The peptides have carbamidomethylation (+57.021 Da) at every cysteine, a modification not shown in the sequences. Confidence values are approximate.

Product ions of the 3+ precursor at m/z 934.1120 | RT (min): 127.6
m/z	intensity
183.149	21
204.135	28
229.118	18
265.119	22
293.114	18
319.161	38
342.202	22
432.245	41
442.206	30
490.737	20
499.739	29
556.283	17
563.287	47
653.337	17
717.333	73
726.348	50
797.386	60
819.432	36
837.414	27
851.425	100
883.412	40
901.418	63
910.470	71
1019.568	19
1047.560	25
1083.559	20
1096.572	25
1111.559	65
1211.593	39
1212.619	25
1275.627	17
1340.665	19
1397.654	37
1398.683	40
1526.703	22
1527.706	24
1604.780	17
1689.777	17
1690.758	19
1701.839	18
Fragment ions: 204.135 y2; 229.118 LD internal; 265.119 YE-CO internal; 293.114 YE internal; 319.161 y3; 432.245 y4; 442.206 b9-H2O²⁺; 490.737 b10-H2O²⁺; 499.739 b10²⁺; 556.283 b11²⁺; 563.287 y5; 653.337 b7-CH4SO; 717.333 b7; 726.348 y6; 797.386 y7; 883.412 b9-H2O; 901.418 b9; 910.470 y8; 1047.560 b11-CH4SO; 1083.559 a11; 1096.572 y10; 1111.559 b11; 1211.593 y11; 1397.654 y13; 1526.703 y14; 1527.706 y14 isotope; 1689.777 y15
Rank 1: VM[Oxidation]RGEGAPSPIYEGEDSVIAYMLDGK, 99%
Modified residues: oxidation on M2; Calculated mass: 2799.3095 Da; Mass error: +1.7 ppm; Intensity explained: 72%; Backbone bonds with an ion: 15 of 25; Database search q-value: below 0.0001; Order taken from the database: V1-A7, P8-S9, G14-E15, S17-V18, G25-K26

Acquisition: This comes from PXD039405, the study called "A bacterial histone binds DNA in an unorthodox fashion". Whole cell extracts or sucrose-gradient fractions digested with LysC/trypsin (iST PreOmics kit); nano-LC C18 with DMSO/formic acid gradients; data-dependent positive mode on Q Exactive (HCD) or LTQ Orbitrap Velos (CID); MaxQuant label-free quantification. Experimental condition: organism: Bdellovibrio bacteriovorus; material: cells; extract: whole cell extract; method: Q Exactive, HCD, 120 min gradient. Enzymatic digestion was performed using trypsin. Method used for fragmentation: HCD.